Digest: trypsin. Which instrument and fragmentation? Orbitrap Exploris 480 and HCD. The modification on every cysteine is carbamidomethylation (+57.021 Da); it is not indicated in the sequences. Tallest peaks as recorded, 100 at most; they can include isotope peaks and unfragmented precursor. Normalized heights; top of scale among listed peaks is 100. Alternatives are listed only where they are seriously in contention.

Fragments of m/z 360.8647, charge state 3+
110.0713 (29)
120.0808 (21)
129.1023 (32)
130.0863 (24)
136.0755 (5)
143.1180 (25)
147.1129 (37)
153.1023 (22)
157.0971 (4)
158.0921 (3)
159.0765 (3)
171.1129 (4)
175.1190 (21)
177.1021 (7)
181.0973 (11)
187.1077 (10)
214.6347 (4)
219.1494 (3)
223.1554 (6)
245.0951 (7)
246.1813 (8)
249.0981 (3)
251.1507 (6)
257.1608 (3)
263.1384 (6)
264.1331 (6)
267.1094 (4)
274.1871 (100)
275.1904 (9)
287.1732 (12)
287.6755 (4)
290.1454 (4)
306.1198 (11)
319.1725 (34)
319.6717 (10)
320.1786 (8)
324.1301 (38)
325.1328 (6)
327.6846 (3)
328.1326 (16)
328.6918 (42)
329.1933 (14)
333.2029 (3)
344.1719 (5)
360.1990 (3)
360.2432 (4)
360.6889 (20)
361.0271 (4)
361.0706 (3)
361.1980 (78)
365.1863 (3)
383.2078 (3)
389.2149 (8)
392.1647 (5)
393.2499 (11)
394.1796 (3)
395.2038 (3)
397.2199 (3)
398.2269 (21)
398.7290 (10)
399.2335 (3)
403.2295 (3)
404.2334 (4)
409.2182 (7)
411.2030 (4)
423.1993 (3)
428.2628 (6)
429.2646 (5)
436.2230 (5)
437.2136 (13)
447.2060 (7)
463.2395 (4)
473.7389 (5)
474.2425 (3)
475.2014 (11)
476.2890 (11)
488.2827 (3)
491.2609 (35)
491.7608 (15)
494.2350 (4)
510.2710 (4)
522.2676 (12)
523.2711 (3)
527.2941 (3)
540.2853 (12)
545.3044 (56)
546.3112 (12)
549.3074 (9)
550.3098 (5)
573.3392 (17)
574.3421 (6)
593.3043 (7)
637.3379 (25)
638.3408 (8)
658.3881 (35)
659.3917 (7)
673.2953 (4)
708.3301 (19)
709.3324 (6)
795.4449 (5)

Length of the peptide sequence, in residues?
Residue count: 10.

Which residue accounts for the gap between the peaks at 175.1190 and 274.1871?
They sit 99.0681 apart, and that matches valine (V) (residue mass 99.0684).

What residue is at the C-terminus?
R, that is, arginine.

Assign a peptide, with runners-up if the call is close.
VGEHLGVDVR
Match confidence: very high, 99%

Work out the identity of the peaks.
[(110.0713, "imm(H)"), (129.1023, "a2"), (157.0971, "b2"), (158.0921, "y1-NH3"), (175.1190, "y1"), (257.1608, "y2-NH3"), (274.1871, "y2"), (275.1904, "y2 isotope"), (306.1198, "int GEH-H2O"), (324.1301, "int GEH"), (325.1328, "int GEH isotope"), (389.2149, "y3"), (395.2038, "a4"), (398.2269, "y7 2+"), (398.7290, "y7 2+ isotope"), (399.2335, "y7 2+ 2nd isotope"), (423.1993, "b4"), (437.2136, "int GEHL"), (488.2827, "y4"), (491.2609, "y9 2+"), (491.7608, "y9 2+ isotope"), (527.2941, "y5-H2O"), (545.3044, "y5"), (546.3112, "y5 isotope"), (593.3043, "b6"), (658.3881, "y6"), (659.3917, "y6 isotope"), (795.4449, "y7")]

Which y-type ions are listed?
y1, y2, y3, y4, y5, y6, y7 and y9.

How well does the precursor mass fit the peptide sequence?
Theoretical m/z 360.8647; mass error -0.1 ppm.

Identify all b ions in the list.
b2, b4 and b6.